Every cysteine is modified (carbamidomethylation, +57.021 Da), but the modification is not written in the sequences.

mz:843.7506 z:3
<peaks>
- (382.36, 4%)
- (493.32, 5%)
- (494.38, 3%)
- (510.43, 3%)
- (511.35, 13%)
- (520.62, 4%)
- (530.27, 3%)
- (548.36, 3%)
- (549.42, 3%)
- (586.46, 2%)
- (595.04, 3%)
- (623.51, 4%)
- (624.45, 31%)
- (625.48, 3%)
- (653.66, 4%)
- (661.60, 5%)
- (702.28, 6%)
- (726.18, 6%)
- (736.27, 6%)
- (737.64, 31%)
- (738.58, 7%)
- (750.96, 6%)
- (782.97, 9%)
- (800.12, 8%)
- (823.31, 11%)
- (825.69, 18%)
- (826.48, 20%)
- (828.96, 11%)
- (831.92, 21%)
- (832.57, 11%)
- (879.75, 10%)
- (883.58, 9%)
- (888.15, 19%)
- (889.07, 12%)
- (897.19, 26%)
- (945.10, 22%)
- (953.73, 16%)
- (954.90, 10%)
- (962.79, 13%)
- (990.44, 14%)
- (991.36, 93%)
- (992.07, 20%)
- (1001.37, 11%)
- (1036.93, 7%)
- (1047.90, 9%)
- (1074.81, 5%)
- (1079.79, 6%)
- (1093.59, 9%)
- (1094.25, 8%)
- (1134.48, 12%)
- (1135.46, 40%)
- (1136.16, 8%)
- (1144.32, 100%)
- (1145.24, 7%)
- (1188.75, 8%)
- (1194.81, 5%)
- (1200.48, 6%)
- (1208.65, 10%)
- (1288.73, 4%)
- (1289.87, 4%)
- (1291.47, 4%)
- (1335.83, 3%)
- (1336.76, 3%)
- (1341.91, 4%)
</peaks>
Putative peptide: LETNYDHPFAFDNDLLIENLK[+8.0142]
Estimated confidence: 0.99
Elemental formula: C109[13C]6H169N25[15N]2O37
Precursor mass error: -0.6 ppm
Intensity explained: 43%
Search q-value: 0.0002
Source protein: Uridine kinase (udk, A6QHF2)
Organism: Staphylococcus aureus
Neutral mass: 2528.230 Da
Residues the ladder does not order: N4-D6, P8-A10, D14-L15, N19-K21
Fragment matches: 382.36 [y3]; 493.32 [y4-H2O]; 511.35 [y4]; 595.04 [b10²⁺]; 624.45 [y5]; 625.48 [y5 isotope]; 736.27 [b6]; 737.64 [y6]; 738.58 [y6 isotope]; 782.97 [b13²⁺]; 828.96 [y14²⁺]; 832.57 [y7-H2O]; 888.15 [b15-H2O²⁺]; 897.19 [b15²⁺]; 953.73 [b16²⁺]; 1001.37 [b17-H2O²⁺ or b17-NH3²⁺]; 1074.81 [b18²⁺]; 1079.79 [y9]; 1093.59 [y18²⁺]; 1144.32 [y19²⁺]; 1194.81 [y10]; 1208.65 [y20²⁺]; 1335.83 [b11]; 1341.91 [y11]

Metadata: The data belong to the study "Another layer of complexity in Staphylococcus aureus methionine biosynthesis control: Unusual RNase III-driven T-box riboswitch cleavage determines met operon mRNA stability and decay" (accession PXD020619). Sample from Staphylococcus aureus subsp. aureus str. Newman. Recorded for this sample: strain: Newman; material: cells; medium: chemically defined medium without methionine; treatment: methionine addition after methionine deprivation; dose: 10 mM methionine. The protein sample was treated with trypsin for digestion. Fragment m/z values are accurate only to about 0.5.